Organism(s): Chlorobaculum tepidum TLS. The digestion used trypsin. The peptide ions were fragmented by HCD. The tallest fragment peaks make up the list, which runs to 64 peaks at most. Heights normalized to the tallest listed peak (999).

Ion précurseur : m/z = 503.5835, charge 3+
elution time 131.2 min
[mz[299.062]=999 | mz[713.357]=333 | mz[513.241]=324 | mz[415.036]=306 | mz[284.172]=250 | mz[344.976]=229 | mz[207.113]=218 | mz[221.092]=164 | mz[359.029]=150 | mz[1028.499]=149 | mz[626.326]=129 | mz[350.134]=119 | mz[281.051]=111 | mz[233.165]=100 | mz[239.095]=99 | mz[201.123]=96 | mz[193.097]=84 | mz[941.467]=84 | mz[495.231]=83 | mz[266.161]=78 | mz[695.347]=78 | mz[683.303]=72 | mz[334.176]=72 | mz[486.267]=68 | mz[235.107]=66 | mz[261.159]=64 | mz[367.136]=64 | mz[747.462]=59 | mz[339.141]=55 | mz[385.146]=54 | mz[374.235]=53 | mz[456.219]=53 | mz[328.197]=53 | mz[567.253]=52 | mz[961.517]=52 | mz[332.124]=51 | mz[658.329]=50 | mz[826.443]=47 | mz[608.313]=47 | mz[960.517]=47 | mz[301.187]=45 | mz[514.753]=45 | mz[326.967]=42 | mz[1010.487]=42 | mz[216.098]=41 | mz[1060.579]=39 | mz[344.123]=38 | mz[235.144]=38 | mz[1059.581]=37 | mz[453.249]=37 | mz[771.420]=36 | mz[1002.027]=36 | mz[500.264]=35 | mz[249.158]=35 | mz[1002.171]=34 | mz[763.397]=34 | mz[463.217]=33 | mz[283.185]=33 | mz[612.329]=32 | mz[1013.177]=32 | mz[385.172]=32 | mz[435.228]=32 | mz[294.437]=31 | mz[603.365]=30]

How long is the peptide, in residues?
Peptide length = 14 residues.

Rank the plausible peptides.
YGLFSDISLGGDHK (0.99)

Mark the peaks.
  713.36 y7
  513.24 y5
  284.17 y2
  221.09 b2
  1028.50 y10
  626.33 y6
  350.13 FSD internal
  193.10 a2
  941.47 y9
  495.23 y5-H2O
  266.16 y2-H2O
  695.35 y7-H2O
  683.30 b6
  334.18 b3
  367.14 GGDH internal
  456.22 y4
  332.12 FSD-H2O internal
  826.44 y8
  608.31 y6-H2O
  514.75 y10²⁺
  1010.49 y10-H2O
  463.22 LFSD internal